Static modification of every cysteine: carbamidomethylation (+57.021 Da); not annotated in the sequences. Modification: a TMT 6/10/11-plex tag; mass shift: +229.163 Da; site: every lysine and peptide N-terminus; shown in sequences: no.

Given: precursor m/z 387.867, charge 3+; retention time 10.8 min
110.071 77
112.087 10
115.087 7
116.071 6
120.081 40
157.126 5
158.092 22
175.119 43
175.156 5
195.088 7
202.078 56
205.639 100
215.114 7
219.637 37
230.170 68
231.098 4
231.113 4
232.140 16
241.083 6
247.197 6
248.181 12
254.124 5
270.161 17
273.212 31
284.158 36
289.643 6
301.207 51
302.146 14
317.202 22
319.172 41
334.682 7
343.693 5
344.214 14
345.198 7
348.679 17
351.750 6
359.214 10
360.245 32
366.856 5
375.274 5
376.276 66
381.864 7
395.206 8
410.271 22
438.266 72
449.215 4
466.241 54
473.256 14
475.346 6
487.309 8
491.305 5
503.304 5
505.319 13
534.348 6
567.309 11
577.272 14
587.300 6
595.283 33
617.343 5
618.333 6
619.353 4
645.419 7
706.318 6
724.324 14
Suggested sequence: AHEEFSGR
Estimated probability: 99%
Intensity explained: 59%
Cleavages seen: 7 of 7
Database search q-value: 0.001
Order not fixed by the main ion series: none
Marked peaks: 110.071 is imm(H) | 438.266 is b2+ | 230.170 is whole tag | 466.241 is y4+ | 301.207 is b1+ | 175.119 is y1+ | 319.172 is y3+ | 120.081 is imm(F) | 219.637 is b2++ | 284.158 is b3++ | 595.283 is y5+ | 273.212 is a1+ | 410.271 is a2+ | 158.092 is y1-NH3+ | 348.679 is b4++ | 232.140 is y2+ | 577.272 is y5-H2O+ | 302.146 is y3-NH3+ | 724.324 is y6+ | 567.309 is b3+ | 112.087 is imm(R-NH3) | 215.114 is y2-NH3+ | 381.864 is precursor-H2O+++ | 706.318 is y6-H2O+ | 449.215 is y4-NH3+

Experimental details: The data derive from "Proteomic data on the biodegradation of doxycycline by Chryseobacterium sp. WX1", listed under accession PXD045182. Source species: Chryseobacterium sp. P567. Sample details: strain: WX1; material: cells; time: 24 h; medium: doxycycline degradation medium. For digestion, trypsin was used. Fragmentation was carried out by HCD, with Orbitrap Exploris 480 as the instrument.